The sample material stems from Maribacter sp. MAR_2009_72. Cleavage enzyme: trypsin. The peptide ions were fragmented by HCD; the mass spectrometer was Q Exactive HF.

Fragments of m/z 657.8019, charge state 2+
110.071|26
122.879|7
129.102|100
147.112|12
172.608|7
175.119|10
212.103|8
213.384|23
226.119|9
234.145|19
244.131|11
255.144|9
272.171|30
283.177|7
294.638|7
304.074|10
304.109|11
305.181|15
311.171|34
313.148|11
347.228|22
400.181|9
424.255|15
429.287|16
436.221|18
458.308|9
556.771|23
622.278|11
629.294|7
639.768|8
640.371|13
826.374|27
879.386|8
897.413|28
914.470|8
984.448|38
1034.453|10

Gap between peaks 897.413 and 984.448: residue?
Observed difference: 87.035. Matching residue: serine (S). Residue mass: 87.032.

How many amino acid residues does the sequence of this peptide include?
A total of 13 residues.

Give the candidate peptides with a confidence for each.
SDKSAGFGEMASK, probability 0.99

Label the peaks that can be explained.
147.11 y1
234.15 y2
305.18 y3
436.22 y4
622.28 y6
826.37 y8
897.41 y9
984.45 y10
556.77 y11(2+)
879.39 b9
129.10 y1-H2O
313.15 b3-H2O
400.18 b4-H2O

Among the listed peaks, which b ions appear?
b9.

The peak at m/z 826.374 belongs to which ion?
What appears at m/z 826.374 is y8, namely the last 8 residues (GFGEMASK), charge 1+.

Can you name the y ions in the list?
y1, y2, y3, y4, y6, y8, y9, y10 and y11.

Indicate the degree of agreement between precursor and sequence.
The theoretical m/z is 657.8034, which gives an error of -2.2 ppm.